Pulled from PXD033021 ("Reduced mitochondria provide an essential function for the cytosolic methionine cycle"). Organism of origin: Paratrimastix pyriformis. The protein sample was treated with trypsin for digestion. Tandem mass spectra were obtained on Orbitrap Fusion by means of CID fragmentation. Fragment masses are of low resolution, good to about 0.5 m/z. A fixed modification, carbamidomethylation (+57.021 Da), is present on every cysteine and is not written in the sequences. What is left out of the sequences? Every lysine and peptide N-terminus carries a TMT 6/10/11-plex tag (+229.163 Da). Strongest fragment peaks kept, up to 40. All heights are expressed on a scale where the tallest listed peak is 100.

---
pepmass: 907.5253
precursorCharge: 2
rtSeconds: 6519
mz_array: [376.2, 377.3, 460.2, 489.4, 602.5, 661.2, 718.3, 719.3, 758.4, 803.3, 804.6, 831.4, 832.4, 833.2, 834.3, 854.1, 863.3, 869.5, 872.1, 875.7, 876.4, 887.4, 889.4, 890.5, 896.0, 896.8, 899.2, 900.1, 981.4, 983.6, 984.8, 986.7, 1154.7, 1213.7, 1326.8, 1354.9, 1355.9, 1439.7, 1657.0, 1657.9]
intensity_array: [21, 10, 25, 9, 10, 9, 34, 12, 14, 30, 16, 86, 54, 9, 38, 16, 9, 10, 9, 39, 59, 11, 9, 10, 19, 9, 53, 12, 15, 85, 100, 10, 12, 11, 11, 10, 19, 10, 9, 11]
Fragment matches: 376.2 is y1 +K, 489.4 is y2 +L, 602.5 is y3 +L, 758.4 is y5 +GV, 983.6 is y7 +PQ, 1354.9 is y11, 460.2 is b2 +DD, 661.2 is b4 +NS, 718.3 is b5 +G, 831.4 is b6 +I, 869.5 is y6-NH3, 719.3 is b5+i, 832.4 is b6+i
Likeliest peptide: DDNSGIPQGVLLK, 0.99
Modifications: only the fixed ones; Elemental formula: C74[13C]8H138N18[15N]2O25; Theoretical neutral mass: 1813.0351 Da; Error: +0.5 ppm; Bonds covered: 8 of 12; Residues whose order the peaks leave open: D1-D2, N3-S4, P7-Q8, G9-V10